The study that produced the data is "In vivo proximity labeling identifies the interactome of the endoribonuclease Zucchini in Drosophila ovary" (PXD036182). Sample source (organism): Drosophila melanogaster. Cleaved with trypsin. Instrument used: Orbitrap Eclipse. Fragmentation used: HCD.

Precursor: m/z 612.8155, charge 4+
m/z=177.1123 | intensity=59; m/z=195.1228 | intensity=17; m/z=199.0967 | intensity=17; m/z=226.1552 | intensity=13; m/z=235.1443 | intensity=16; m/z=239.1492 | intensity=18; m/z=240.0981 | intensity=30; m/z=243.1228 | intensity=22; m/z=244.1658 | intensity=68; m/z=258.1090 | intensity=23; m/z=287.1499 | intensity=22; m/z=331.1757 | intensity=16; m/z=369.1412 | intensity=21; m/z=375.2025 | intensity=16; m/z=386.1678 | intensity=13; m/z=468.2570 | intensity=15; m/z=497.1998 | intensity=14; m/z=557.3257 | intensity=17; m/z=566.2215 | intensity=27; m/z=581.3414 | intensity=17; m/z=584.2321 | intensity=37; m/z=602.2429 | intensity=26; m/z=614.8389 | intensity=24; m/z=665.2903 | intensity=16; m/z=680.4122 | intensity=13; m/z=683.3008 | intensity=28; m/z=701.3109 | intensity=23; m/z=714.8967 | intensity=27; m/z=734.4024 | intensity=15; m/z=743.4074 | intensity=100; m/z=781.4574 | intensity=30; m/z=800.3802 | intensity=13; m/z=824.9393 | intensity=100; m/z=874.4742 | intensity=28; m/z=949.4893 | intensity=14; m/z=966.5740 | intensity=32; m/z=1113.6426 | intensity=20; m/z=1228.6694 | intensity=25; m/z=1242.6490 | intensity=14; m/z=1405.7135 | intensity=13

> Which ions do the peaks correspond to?
244.1658 is y(2) +PK, 468.2570 is y(4) +SH, 581.3414 is y(5) +L, 680.4122 is y(6) +V, 781.4574 is y(7) +T, 966.5740 is y(9) +GK, 1113.6426 is y(10) +F, 557.3257 is y(10)^2, 1228.6694 is y(11) +D, 614.8389 is y(11)^2, 714.8967 is y(13)^2 +SI, 743.4074 is y(14)^2 +G, 824.9393 is y(15)^2 +Y, 874.4742 is y(16)^2 +V, 258.1090 is b(2) +EQ, 602.2429 is b(5) +EQS, 701.3109 is b(6) +V, 800.3802 is b(7) +V, 226.1552 is y(2)-H2O, 734.4024 is y(14)-H2O^2, 240.0981 is b(2)-H2O, 369.1412 is b(3)-H2O, 497.1998 is b(4)-H2O, 584.2321 is b(5)-H2O, 683.3008 is b(6)-H2O, 386.1678 is internal QEQ

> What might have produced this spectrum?
EQEQSVVYGSIDFGKTVLSHPK, probability 99%